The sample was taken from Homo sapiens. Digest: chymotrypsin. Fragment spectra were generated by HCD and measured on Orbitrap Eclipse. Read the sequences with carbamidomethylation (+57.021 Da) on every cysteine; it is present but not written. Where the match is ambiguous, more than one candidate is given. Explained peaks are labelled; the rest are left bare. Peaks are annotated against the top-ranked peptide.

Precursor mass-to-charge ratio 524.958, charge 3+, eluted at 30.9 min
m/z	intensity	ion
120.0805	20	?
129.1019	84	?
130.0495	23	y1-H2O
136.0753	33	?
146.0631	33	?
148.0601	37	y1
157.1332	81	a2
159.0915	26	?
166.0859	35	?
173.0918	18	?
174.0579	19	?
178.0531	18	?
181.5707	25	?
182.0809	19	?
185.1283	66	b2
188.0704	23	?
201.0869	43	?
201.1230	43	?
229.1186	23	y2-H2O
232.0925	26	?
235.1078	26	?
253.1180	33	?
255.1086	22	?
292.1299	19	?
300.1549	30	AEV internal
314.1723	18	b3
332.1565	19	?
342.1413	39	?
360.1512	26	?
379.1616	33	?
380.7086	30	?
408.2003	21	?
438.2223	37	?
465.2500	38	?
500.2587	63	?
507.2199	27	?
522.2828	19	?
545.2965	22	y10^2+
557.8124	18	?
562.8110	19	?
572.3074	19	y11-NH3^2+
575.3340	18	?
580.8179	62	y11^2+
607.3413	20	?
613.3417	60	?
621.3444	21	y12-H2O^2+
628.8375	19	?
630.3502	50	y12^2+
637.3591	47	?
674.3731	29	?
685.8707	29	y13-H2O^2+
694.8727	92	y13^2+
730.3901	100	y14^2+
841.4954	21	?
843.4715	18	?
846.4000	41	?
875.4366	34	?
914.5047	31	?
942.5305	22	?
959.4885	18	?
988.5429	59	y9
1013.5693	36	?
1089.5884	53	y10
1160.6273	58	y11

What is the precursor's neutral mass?
The neutral mass is 1571.852 Da, from (m/z − 1.00728) × 3.

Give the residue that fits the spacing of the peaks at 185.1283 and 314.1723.
A difference of 129.0440 is observed; it matches glutamate (E), residue mass 129.0426.

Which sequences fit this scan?
LAEVATGEKRATVVE
Posterior probability: 0.99

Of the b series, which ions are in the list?
b2 and b3.

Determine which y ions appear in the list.
y1, y9, y10, y11, y12, y13 and y14.

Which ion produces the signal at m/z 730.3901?
m/z 730.3901 is assigned as y14^2+, that is, the last 14 residues (AEVATGEKRATVVE), charge 2+.

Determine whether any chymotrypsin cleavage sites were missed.
1, located after L1.